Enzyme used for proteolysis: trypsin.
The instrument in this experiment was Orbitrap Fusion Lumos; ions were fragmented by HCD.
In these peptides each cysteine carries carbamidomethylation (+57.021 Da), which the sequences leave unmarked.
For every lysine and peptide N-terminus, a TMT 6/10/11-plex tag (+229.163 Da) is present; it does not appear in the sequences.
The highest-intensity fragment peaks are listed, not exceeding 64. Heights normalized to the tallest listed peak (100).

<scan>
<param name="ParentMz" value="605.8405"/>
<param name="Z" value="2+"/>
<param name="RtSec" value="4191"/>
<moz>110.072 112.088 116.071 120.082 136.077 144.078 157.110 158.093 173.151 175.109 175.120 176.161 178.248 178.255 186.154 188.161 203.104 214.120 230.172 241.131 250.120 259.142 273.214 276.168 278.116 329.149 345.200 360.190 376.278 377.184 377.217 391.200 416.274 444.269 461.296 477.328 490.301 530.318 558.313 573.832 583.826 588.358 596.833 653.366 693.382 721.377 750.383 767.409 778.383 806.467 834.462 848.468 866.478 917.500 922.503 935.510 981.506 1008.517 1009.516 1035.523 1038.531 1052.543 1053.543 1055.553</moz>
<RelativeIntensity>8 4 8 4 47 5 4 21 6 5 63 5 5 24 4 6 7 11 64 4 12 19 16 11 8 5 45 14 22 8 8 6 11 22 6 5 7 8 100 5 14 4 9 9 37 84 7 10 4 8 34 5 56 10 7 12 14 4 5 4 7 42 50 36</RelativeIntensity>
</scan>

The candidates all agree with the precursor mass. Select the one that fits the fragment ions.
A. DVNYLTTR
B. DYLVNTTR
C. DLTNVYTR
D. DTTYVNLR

DVNYLTTR, labeled A.

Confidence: 99%
Peak assignments: y1 = 175.120, y2 = 276.168, y3 = 377.217, y4 = 490.301, y5 = 653.366, y6 = 767.409, y7 = 866.478, b1 = 345.200, b2 = 444.269, b3 = 558.313, b4 = 721.377, b5 = 834.462, b6 = 935.510, y1-H2O = 157.110, y1-NH3 = 158.093, y2-NH3 = 259.142, y3-NH3 = 360.190, y6-NH3 = 750.383, y7-H2O = 848.468, b6-H2O = 917.500, a2 = 416.274, a3 = 530.318, a4 = 693.382, a5 = 806.467, precursor-H2O²⁺ = 596.833, internal TT-CO = 175.109, internal TT = 203.104, internal VN = 214.120, internal NY-CO = 250.120, internal NY = 278.116, internal VNY = 377.184, internal NYL = 391.200, imm R-NH3 = 112.088, imm Y = 136.077, tag ion = 230.172